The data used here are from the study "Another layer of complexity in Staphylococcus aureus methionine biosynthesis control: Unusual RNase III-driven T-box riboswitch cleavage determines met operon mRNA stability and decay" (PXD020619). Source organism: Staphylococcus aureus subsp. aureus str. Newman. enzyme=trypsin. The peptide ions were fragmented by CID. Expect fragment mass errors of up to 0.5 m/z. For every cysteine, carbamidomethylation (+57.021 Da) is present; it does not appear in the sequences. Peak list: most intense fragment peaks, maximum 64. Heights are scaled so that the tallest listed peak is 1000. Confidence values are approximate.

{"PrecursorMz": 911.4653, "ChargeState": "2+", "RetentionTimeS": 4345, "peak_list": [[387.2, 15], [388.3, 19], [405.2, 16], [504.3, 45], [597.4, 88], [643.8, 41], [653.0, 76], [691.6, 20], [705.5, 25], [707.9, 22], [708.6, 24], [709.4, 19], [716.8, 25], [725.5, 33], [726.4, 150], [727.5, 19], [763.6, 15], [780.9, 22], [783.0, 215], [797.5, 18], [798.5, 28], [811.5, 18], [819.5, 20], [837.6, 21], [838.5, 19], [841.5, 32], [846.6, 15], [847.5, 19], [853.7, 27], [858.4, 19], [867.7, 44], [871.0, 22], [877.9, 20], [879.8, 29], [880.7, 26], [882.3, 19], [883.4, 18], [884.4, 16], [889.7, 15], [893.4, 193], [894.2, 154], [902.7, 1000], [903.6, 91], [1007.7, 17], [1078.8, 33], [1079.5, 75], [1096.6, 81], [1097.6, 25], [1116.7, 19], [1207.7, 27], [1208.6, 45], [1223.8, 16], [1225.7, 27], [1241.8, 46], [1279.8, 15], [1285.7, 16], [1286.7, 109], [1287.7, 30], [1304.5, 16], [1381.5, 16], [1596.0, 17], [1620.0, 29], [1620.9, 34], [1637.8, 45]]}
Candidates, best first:
* QEFIPAER[+10.0083]DEALVER[+10.0083] - 99%
PTMs: a heavy SILAC label on R8 and a heavy SILAC label on R15
Chemical formula: C66[13C]12H124N14[15N]8O27
Mass error: -0.6 ppm
Intensity explained: 62%
From protein: Polyribonucleotide nucleotidyltransferase (pnp, A6QGH3)
Location: 231-245
Species: Staphylococcus aureus
Neutral mass: 1820.916 Da
Order not fixed by the main ion series: Q1-E2, F3-I4, P5-E7, A11-L12, V13-E14
Peak labels:
387.2,b3-18
504.3,y8^2
597.4,y5 or b5-18
643.8,y11-18^2
653.0,y11^2
705.5,b12^2
726.4,y6
727.5,y6 M+1
783.0,y13^2
798.5,b7-17
841.5,y7
902.7,precursor-18^2
1079.5,b9-17
1096.6,b9
1097.6,b9 M+1
1208.6,b10-17
1225.7,b10
1286.7,y11-18
1620.9,b14-17
1637.8,b14